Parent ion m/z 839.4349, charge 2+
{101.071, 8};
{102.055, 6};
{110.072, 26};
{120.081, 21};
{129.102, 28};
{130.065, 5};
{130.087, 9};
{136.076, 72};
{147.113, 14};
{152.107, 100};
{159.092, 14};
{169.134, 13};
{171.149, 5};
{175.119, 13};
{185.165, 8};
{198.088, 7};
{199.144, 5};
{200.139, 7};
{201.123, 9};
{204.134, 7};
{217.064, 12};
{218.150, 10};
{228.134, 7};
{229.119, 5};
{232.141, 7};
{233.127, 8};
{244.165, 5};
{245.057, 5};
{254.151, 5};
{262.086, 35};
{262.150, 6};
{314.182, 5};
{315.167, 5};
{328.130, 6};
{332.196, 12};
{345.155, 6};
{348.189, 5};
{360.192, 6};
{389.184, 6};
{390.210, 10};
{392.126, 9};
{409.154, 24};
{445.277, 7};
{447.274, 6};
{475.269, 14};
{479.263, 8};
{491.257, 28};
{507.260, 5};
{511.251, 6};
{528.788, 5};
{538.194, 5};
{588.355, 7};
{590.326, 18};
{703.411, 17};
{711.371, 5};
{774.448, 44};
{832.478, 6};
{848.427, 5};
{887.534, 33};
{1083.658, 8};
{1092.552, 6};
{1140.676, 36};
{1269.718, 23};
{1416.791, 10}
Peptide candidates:
1. M[+15.9949]NFEGK[+68.0262]IALVTGASR | very strong
Modifications: oxidation on M1 and crotonylation on K6 | Elemental formula: C73H120N20O23S | Theoretical neutral mass: 1676.8556 Da | Intensity explained: 42% | Cleavages seen: 12 of 14 | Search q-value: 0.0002 | Neutral mass: 1676.855 Da | Order not fixed by the main ion series: M1-N2, G12-A13
Marked peaks: immonium E = 102.055, immonium F = 120.081, y1 = 175.119, b2-CH4SO = 198.088, b2-NH3 = 245.057, b2 = 262.086, y2 = 262.150, b3-CH4SO = 345.155, y4 = 390.210, b3-NH3 = 392.126, b3 = 409.154, y5 = 491.257, b4 = 538.194, y6 = 590.326, y7 = 703.411, y8 = 774.448, y9 = 887.534, y10 = 1083.658, y11 = 1140.676, y12 = 1269.718, y13 = 1416.791

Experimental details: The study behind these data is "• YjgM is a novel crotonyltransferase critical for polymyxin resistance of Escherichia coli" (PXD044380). Species of origin: Escherichia coli. Experimental condition: material: whole-cell protein; genotype: wild type; extract: crotonyl-lysine peptide enrichment. Digestion was done with trypsin. How were the spectra acquired? On Q Exactive, using HCD.